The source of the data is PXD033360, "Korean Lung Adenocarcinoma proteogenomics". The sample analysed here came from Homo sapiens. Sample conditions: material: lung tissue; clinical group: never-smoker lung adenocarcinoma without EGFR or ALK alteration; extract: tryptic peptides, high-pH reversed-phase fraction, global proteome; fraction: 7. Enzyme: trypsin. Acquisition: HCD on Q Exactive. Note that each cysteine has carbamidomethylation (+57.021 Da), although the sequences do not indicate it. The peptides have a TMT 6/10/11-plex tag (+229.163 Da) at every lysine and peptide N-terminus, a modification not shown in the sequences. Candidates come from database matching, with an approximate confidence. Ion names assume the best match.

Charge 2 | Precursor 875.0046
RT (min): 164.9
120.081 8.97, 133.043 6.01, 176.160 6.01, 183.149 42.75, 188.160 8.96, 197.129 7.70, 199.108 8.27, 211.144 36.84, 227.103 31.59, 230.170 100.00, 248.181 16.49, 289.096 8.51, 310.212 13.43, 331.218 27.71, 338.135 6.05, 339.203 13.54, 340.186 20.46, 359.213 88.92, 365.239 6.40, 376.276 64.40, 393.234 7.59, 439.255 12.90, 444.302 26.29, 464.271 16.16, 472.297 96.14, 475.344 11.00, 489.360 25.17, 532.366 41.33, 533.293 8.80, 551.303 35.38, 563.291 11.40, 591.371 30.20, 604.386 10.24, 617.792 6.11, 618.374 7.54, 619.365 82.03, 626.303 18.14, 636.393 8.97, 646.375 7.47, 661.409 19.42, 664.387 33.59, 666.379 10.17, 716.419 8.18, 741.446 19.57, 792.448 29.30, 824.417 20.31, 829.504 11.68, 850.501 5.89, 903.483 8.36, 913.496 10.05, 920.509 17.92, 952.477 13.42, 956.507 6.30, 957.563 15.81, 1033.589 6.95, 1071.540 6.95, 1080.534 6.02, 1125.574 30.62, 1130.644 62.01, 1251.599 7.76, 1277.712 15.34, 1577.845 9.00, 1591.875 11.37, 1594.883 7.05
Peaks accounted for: 120.081 F immonium, 183.149 int(PI-CO), 211.144 int(PI), 230.170 intact tag, 331.218 a1, 339.203 int(PIQ), 359.213 b1, 376.276 y1, 444.302 a2, 472.297 b2, 475.344 y2, 532.366 y3, 591.371 a3, 619.365 b3, 661.409 y4, 716.419 b4, 792.448 y5, 829.504 b5, 903.483 y6-NH3, 920.509 y6, 957.563 b6, 1033.589 y7, 1130.644 y8, 1277.712 y9
Proposed peptide: ELFPIQMEGVK
Confidence: almost certain, 99%
Modifications: only the fixed ones
Chemical formula: C75[13C]8H135N15[15N]2O21S
Intensity explained: 63%
Backbone bonds with an ion: 10 of 10
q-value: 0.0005
Precursor neutral mass: 1747.995 Da
Order not shown by the fragments: none